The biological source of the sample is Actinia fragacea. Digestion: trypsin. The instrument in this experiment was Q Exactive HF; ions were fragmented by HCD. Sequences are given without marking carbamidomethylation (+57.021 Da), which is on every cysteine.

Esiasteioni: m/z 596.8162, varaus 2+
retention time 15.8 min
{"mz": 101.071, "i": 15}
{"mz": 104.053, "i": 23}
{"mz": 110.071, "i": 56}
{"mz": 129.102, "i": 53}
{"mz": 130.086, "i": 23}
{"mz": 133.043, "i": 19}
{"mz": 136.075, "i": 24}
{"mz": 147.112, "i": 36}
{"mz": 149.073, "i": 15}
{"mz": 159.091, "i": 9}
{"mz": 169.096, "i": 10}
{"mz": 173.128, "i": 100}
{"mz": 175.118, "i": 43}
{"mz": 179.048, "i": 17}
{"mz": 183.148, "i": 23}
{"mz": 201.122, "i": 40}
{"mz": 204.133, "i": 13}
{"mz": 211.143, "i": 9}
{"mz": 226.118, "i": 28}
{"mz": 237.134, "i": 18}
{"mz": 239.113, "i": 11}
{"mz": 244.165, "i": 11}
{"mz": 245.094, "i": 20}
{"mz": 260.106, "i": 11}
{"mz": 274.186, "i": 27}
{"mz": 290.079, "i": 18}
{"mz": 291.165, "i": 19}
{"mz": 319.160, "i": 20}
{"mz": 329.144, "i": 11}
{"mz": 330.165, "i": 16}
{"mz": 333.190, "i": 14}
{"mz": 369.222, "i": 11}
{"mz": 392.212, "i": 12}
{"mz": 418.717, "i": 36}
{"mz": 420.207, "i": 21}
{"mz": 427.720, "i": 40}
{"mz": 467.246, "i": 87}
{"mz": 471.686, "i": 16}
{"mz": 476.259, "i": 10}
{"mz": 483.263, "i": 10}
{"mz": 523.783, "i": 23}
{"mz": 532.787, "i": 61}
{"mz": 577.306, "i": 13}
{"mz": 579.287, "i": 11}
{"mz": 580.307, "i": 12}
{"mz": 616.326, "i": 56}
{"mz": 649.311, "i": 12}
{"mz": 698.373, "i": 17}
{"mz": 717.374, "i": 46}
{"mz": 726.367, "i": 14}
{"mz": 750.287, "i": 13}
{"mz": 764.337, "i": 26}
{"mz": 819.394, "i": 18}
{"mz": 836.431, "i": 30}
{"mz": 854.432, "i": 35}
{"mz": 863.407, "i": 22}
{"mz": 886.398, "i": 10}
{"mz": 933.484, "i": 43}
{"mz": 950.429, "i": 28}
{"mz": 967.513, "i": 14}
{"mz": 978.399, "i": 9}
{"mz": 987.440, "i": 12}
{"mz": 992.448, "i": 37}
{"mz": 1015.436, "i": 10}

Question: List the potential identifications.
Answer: GAPLHTPVTGDK
Match confidence: confident

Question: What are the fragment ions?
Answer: {"532.79": "y10^2+", "616.33": "y6", "110.07": "imm. H", "129.10": "y1-18", "717.37": "y7", "427.72": "y8^2+", "147.11": "y1", "418.72": "y8-18^2+", "854.43": "y8", "226.12": "b3", "130.09": "y1-17", "523.78": "y10-18^2+", "420.21": "y4", "319.16": "y3", "101.07": "a2", "967.51": "y9", "577.31": "b6", "476.26": "b5"}

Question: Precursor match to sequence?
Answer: The m/z should be 596.8197 in theory, so the error is -5.8 ppm.

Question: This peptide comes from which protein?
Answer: Electron transfer flavoprotein-ubiquinone oxidoreductase (LOC116286884, A0A6P8H0X8, Actinia tenebrosa), residues 128 to 139.

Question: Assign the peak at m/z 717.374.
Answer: The peak at m/z 717.374 is y7: the last 7 residues (TPVTGDK), charge 1+.